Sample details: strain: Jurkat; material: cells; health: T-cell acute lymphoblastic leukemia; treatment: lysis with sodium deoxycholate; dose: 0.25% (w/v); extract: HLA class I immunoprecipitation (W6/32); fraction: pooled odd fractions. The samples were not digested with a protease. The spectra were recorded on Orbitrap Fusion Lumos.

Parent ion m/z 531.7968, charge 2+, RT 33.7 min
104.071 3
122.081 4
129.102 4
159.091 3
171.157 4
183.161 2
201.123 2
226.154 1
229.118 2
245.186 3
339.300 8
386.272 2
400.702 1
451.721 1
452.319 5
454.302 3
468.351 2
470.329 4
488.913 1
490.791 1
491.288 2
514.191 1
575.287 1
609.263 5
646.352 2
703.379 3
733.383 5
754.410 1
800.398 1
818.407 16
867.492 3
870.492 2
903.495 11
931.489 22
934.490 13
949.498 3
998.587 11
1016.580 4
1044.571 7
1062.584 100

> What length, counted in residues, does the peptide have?
It has 9 residues.

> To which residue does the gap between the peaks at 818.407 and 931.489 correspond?
The step is 113.082; leucine or isoleucine (L/I) has residue mass 113.084 and matches it.

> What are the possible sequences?
- KPM[+15.9949]TTKDLL (confidence 99%)

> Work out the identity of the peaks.
- b2, 226.154
- y2, 245.186
- b7-H2O^2, 400.702
- b5, 575.287
- b6, 703.379
- b7-CH4SO, 754.410
- b7-H2O, 800.398
- b7, 818.407
- b8-CH4SO, 867.492
- y8-CH4SO, 870.492
- a8, 903.495
- b8, 931.489
- y8, 934.490
- prec, 1062.584

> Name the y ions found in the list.
y2 and y8.

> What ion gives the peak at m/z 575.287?
m/z 575.287 is assigned as b5, that is, the first 5 residues (KPMTT), charge 1+.